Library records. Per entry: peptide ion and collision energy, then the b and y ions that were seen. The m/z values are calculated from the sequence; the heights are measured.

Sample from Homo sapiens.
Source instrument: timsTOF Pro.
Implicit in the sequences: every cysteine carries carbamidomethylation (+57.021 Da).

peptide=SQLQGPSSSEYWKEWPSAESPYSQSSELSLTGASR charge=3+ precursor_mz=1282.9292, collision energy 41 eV
216.098|609 "b2", 329.182|932 "b3",
457.241|481 "b4", 514.262|475 "b5",
604.341|262 "y6", 691.373|274 "y7",
785.379|378 "b8", 791.889|213 "y15^2+",
804.457|658 "y8", 935.445|731 "y18^2+",
1020.532|286 "y10", 1027.487|999 "y20^2+",
1089.492|378 "b19^2+", 1120.527|244 "y21^2+",
1669.803|171 "y16"

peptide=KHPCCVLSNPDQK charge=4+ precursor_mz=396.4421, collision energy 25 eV
262.126|552 "b4^2+", 266.161|999 "b2",
342.141|618 "b5^2+", 390.198|539 "y3",
391.675|427 "b6^2+", 487.251|408 "y4",
523.245|440 "b4", 601.294|138 "y5",
683.275|427 "b5"

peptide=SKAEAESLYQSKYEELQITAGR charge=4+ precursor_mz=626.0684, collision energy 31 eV
303.178|755 "y3", 404.225|858 "y4",
416.214|199 "b4", 487.251|41 "b5",
490.240|290 "b9^2+", 517.309|999 "y5",
554.269|386 "b10^2+", 590.304|464 "y10^2+",
616.294|539 "b6", 645.368|452 "y6",
654.351|398 "y11^2+", 697.867|323 "y12^2+",
703.326|340 "b7", 743.365|332 "b13^2+",
758.452|95 "y7", 761.897|240 "y13^2+",
807.886|448 "b14^2+", 816.410|253 "b8",
843.428|249 "y14^2+", 872.407|348 "b15^2+",
887.495|220 "y8", 899.970|315 "y15^2+",
928.949|220 "b16^2+", 979.473|286 "b9",
992.979|100 "b17^2+", 1016.537|278 "y9",
1107.532|178 "b10", 1179.600|294 "y10",
1194.564|220 "b11", 1322.659|141 "b12",
1485.722|232 "b13"

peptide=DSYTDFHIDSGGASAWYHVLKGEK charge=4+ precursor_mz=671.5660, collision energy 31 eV
333.177|689 "y3", 366.130|155 "b3",
405.745|403 "y7^2+", 433.669|394 "b7^2+",
461.272|136 "y4", 467.177|328 "b4",
487.277|572 "y8^2+", 574.356|408 "y5",
580.317|450 "y9^2+", 615.835|999 "y10^2+",
659.351|197 "y11^2+", 673.424|319 "y6",
683.781|47 "b13^2+", 751.891|520 "y14^2+",
795.407|746 "y15^2+", 810.483|225 "y7",
852.921|427 "y16^2+", 866.332|127 "b7",
909.463|314 "y17^2+", 973.547|338 "y8",
1159.626|220 "y9"

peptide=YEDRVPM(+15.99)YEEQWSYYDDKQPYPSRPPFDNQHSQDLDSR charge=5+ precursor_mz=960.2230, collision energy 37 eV
262.151|769 "y2", 377.178|654 "y3",
564.241|628 "b4", 663.310|371 "b5",
957.438|999 "y8", 998.467|345 "y17^2+",
1199.540|97 "y10", 1328.546|186 "b10"

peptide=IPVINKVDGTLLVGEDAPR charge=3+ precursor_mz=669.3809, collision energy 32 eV
272.172|533 "y2", 310.213|310 "b3",
343.209|803 "y3", 423.297|338 "b4",
428.730|648 "y8^2+", 458.236|371 "y4",
468.779|61 "b9^2+", 519.303|513 "b10^2+",
537.340|432 "b5", 575.845|594 "b11^2+",
587.278|250 "y5", 632.387|682 "b12^2+",
644.300|999 "y6", 665.434|520 "b6",
681.921|628 "b13^2+", 743.368|871 "y7",
764.503|142 "b7", 774.953|317 "b15^2+",
792.423|574 "y15^2+", 848.965|614 "y16^2+",
856.452|486 "y8", 879.530|364 "b8",
898.499|479 "y17^2+", 936.551|385 "b9",
947.026|628 "y18^2+", 969.536|351 "y9",
1037.599|391 "b10", 1127.605|338 "y11",
1150.683|446 "b11", 1242.632|378 "y12"

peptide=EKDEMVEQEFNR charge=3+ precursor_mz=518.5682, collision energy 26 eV
258.145|399 "b2", 289.162|359 "y2",
373.172|344 "b3", 436.230|999 "y3",
461.225|428 "y7^2+", 502.214|651 "b4",
565.273|545 "y4", 633.255|102 "b5",
633.271|150 "b10^2+", 693.331|973 "y5",
732.323|77 "b6", 822.374|256 "y6",
861.366|216 "b7", 921.442|282 "y7"

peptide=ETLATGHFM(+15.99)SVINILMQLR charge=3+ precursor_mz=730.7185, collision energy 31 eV
416.262|496 "y3", 547.302|806 "y4",
595.779|612 "b11^2+", 660.386|335 "y5",
709.343|503 "b13^2+", 765.885|470 "b14^2+",
773.470|477 "y6", 857.415|406 "b8",
887.513|316 "y7", 888.468|677 "y15^2+",
923.987|999 "y16^2+", 1000.597|445 "y8",
1004.451|432 "b9", 1091.483|342 "b10",
1190.551|561 "b11"

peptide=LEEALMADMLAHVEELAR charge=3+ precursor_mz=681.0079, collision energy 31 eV
443.214|467 "b4", 488.283|779 "y4",
556.298|330 "b5", 743.363|669 "y13^2+",
799.905|999 "y14^2+", 924.490|394 "y8",
1037.574|82 "y9"